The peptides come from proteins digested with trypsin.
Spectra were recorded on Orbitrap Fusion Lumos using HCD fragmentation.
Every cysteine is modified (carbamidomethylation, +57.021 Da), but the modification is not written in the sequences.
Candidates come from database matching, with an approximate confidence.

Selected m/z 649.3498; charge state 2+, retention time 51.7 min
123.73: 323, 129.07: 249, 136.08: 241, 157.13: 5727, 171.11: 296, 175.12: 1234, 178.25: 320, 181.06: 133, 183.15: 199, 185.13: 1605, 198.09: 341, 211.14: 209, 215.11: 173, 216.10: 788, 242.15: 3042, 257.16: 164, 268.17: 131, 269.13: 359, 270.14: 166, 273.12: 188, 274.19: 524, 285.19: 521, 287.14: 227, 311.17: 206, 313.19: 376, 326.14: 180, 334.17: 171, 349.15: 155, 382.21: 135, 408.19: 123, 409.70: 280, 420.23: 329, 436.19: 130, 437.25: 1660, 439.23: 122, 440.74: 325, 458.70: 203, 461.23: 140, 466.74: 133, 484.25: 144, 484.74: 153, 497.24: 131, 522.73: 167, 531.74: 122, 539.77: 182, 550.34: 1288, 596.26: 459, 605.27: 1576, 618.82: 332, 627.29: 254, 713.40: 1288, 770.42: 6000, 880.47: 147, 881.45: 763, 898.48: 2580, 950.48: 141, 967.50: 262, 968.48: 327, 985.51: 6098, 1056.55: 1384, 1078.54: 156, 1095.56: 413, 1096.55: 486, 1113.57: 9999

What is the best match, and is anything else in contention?
1) AIGASQGYIYVR 0.99

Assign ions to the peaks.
[(175.12, "y1"), (274.19, "y2"), (437.25, "y3"), (550.34, "y4"), (713.40, "y5"), (770.42, "y6"), (898.48, "y7"), (985.51, "y8"), (1056.55, "y9"), (1113.57, "y10"), (185.13, "b2"), (242.15, "b3"), (313.19, "b4"), (257.16, "y2-NH3"), (420.23, "y3-NH3"), (881.45, "y7-NH3"), (967.50, "y8-H2O"), (968.48, "y8-NH3"), (484.25, "y8-H2O++"), (484.74, "y8-NH3++"), (1095.56, "y10-H2O"), (1096.55, "y10-NH3"), (382.21, "b5-H2O"), (157.13, "a2"), (285.19, "a4"), (129.07, "int(GA)"), (171.11, "int(IG)"), (198.09, "int(SQ-H2O)"), (216.10, "int(SQ)"), (269.13, "int(ASQ-H2O)"), (273.12, "int(SQG)"), (287.14, "int(ASQ)"), (334.17, "int(GYI)"), (349.15, "int(QGY)"), (436.19, "int(SQGY)"), (497.24, "int(GYIY)"), (136.08, "imm. Y")]

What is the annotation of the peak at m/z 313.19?
m/z 313.19, ion b4, the first 4 residues (AIGA), charge 1+.

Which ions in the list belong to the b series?
b2, b3 and b4.